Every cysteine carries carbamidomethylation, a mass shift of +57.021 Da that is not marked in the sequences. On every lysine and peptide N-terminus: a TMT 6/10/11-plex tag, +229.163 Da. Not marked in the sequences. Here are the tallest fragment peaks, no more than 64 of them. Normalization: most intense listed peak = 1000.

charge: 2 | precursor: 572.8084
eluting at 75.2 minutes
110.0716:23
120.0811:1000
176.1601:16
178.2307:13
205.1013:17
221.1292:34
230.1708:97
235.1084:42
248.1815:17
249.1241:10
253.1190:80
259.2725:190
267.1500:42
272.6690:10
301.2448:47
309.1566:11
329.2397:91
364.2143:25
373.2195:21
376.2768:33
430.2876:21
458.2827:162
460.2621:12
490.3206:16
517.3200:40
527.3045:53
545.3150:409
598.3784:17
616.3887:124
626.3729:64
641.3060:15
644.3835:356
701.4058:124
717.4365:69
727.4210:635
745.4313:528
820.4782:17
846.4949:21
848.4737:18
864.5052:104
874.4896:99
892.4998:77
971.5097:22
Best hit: VESVTFFS (0.99)
Elemental formula: C51[13C]4H82N9[15N]O16 | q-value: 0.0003 | Source protein: Spore crust protein CgeA (cgeA, P42089) | Protein's organism: Bacillus subtilis | Precursor neutral mass: 1143.602 Da | Order taken from the database: F7-S8
Peak labels: y2 (253.1190) | b1 (329.2397) | b2 (458.2827) | b3 (545.3150) | b4 (644.3835) | b5 (745.4313) | b6 (892.4998) | y2-H2O (235.1084) | b3-H2O (527.3045) | b4-H2O (626.3729) | b5-H2O (727.4210) | b6-H2O (874.4896) | a1 (301.2448) | a2 (430.2876) | a3 (517.3200) | a4 (616.3887) | a5 (717.4365) | a6 (864.5052) | int(TF-CO) (221.1292) | int(TF) (249.1241) | imm F (120.0811) | tag ion (230.1708)

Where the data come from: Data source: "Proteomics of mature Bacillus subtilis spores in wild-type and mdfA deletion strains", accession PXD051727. The sample under study is from Bacillus subtilis PY79. Sample conditions: strain: PY79; material: mature spores; extract: high pH reversed-phase peptide fraction; fraction: 4. The protease used was trypsin. The instrument in this experiment was Orbitrap Fusion.